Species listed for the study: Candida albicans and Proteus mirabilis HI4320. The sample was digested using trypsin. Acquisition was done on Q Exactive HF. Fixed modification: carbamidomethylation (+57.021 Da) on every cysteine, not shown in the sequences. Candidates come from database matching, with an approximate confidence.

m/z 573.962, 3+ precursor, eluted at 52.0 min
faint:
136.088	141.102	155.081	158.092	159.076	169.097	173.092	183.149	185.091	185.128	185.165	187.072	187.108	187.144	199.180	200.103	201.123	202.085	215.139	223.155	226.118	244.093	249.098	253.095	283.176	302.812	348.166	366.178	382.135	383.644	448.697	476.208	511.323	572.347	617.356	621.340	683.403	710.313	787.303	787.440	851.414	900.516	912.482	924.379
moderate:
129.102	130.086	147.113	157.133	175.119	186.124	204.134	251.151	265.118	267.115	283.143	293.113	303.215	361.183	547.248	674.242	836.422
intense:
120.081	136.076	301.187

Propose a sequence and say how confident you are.
* YEEHDIHITAPLPGK [very strong, 99%]

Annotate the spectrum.
y1-H2O: 129.102
y1-NH3: 130.086
Imm-Y: 136.076
int AP-CO: 141.102
y1: 147.113
int PG: 155.081
int AP: 169.097
int TA: 173.092
y2-H2O: 186.124
y2-NH3: 187.108
int IT-CO: 187.144
y2: 204.134
int IT: 215.139
int IH-CO: 223.155
int IH: 251.151
int HD: 253.095
a2: 265.118
y3-H2O: 283.176
b2: 293.113
y3: 301.187
int HDI: 366.178
int EHD: 382.135
y5: 511.323
b5: 674.242
y7: 683.403
b7: 924.379

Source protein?
tRNA pseudouridine synthase D (truD, B4F225, Proteus mirabilis), residues 248 to 262.